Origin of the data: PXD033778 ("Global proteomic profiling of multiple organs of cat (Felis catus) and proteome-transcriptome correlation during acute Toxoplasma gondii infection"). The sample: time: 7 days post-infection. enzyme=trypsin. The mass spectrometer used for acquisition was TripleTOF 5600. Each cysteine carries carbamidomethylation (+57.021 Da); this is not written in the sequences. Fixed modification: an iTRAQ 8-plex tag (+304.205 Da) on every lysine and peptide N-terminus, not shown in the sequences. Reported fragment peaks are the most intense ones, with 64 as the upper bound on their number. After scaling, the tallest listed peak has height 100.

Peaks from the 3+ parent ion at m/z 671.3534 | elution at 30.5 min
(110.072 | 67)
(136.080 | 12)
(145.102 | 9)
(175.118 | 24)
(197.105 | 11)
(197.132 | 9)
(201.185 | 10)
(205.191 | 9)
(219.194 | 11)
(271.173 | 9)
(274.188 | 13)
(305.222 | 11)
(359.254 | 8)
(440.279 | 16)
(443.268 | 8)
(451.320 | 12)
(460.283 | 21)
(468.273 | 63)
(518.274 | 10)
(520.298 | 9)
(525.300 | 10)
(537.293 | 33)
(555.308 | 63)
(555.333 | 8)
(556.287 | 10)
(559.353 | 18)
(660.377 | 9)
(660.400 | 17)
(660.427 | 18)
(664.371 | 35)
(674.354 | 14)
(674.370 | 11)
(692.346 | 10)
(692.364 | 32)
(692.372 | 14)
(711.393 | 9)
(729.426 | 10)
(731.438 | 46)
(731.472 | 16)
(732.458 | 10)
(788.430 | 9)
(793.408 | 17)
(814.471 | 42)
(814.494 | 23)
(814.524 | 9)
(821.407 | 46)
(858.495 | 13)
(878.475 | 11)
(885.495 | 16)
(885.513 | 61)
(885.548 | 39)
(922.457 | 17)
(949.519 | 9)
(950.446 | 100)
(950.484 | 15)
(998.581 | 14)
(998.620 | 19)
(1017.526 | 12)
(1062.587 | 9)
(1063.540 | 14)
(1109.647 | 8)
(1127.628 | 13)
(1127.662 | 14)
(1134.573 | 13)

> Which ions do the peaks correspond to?
110.07 imm. H; 175.12 y1; 271.17 y2-NH3; 440.28 a1; 460.28 y4; 468.27 b1; 537.29 b2-H2O; 555.31 b2; 559.35 y5; 660.40 y6; 664.37 a3; 674.35 b3-H2O; 692.36 b3; 731.44 y7; 793.41 a4; 814.47 y8-CH4SO; 821.41 b4; 878.48 y8; 885.51 y9-CH4SO; 922.46 a5; 949.52 y9; 950.45 b5; 1062.59 y10; 1063.54 b6; 1134.57 b7

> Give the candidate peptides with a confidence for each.
YSHEEIAM[Oxidation]ATVTALR (confident)

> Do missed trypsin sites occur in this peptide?
No missed cleavages.

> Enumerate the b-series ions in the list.
b1, b2, b3, b4, b5, b6 and b7.